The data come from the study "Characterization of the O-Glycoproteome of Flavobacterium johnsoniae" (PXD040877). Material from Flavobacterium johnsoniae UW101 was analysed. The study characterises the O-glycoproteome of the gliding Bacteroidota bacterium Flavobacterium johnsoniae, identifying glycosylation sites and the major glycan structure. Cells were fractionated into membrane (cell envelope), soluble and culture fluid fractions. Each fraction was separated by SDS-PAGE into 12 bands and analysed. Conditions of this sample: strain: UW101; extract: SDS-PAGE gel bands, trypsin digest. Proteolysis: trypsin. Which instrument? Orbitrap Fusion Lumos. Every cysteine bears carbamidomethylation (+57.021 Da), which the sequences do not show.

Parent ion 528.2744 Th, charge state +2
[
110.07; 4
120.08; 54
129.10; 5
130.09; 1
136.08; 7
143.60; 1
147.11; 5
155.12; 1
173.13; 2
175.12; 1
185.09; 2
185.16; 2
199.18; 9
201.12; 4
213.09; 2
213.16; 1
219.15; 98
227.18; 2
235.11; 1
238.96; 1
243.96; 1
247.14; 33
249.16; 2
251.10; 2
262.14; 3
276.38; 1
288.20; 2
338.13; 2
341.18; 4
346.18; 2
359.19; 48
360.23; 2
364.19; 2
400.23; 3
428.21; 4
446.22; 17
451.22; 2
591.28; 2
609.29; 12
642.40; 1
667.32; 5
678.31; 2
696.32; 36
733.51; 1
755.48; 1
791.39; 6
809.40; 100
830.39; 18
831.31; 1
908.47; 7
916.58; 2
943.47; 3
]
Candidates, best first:
  FVLSYSPDK (99%)
Calculated mass: 1054.5335 Da
Precursor error: +0.7 ppm
Backbone bonds with an ion: 8 of 8
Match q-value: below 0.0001
Order taken from the database: none
Labelled peaks: imm F at 120.08, y1-H2O at 129.10, y1-NH3 at 130.09, imm Y at 136.08, y1 at 147.11, int(LS-CO) at 173.13, int(SP) at 185.09, int(VL-CO) at 185.16, int(LS) at 201.12, int(PD) at 213.09, int(VL) at 213.16, a2 at 219.15, b2 at 247.14, int(SY) at 251.10, y2 at 262.14, int(SYS) at 338.13, y3-H2O at 341.18, int(LSY-H2O) at 346.18, y3 at 359.19, b3 at 360.23, int(LSY) at 364.19, y4-H2O at 428.21, y4 at 446.22, int(LSYS) at 451.22, y5-H2O at 591.28, y5 at 609.29, y6-H2O at 678.31, y6 at 696.32, y7-H2O at 791.39, y7 at 809.40, y8 at 908.47